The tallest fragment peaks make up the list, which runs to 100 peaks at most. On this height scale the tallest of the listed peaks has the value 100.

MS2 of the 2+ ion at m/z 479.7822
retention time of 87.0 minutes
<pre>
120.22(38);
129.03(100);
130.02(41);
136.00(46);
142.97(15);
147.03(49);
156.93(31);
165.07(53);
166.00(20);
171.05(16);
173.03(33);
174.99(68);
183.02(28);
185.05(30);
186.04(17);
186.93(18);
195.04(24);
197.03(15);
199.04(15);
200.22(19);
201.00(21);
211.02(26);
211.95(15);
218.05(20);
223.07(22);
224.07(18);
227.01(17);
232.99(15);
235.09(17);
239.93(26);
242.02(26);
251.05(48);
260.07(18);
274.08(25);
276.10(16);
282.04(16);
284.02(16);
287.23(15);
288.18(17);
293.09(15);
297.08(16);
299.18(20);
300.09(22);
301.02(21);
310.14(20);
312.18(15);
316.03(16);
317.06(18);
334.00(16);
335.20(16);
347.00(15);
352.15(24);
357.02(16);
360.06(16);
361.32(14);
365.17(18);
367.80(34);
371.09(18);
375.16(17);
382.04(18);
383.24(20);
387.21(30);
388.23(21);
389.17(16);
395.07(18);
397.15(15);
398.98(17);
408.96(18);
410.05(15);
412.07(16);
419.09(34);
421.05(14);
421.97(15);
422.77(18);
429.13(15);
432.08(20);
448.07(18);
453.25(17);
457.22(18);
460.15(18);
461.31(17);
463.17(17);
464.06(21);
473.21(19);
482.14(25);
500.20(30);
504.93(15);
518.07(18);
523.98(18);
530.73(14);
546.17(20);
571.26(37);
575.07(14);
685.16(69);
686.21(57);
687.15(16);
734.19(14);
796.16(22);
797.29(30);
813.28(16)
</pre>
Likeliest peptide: SGELLALQK (possible)
Assignments: y1-H2O (129.03), y1 (147.03), b3 (274.08), b4 (387.21), y3 (388.23), b5 (500.20), b6 (571.26)

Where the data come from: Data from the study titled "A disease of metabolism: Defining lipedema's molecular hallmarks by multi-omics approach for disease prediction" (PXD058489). Material from Homo sapiens was analysed. The sample: run type: fraction series; material: subcutaneous adipose tissue; fraction: gel slice 1. The proteins were cleaved with trypsin. Instrument: Orbitrap Fusion Lumos. Fragments were measured at unit resolution, so match them within 0.5 m/z.